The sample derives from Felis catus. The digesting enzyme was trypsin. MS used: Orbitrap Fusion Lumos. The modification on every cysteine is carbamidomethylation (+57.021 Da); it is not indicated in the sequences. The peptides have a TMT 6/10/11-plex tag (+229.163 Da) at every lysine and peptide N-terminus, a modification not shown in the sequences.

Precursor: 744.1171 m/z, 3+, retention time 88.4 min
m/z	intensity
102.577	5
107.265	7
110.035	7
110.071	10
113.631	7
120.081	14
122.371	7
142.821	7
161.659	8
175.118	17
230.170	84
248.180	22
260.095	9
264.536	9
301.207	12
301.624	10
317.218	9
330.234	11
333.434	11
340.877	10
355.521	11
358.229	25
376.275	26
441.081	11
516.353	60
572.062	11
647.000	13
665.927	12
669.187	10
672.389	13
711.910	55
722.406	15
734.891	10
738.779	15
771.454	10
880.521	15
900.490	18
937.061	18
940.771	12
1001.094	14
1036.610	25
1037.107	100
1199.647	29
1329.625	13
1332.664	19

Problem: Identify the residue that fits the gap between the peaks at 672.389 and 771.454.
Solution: The peaks are 99.065 apart, matching valine (V) with residue mass 99.068.

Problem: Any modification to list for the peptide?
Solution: Nope.

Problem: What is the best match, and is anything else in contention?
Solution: QLGGSVELADIGKQK
Confidence in the match: near certain, 99%
Competing matches: nothing close

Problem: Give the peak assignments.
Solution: cleaved tag at 230.170; a1 at 330.234; b1 at 358.229; y1 at 376.275; y5 2+ at 516.353; y8 2+ at 665.927; b5 at 672.389; b6 at 771.454; y13 2+ at 880.521; b7 at 900.490; y14 2+ at 937.061; b10 at 1199.647

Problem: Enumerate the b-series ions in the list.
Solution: b1, b5, b6, b7 and b10.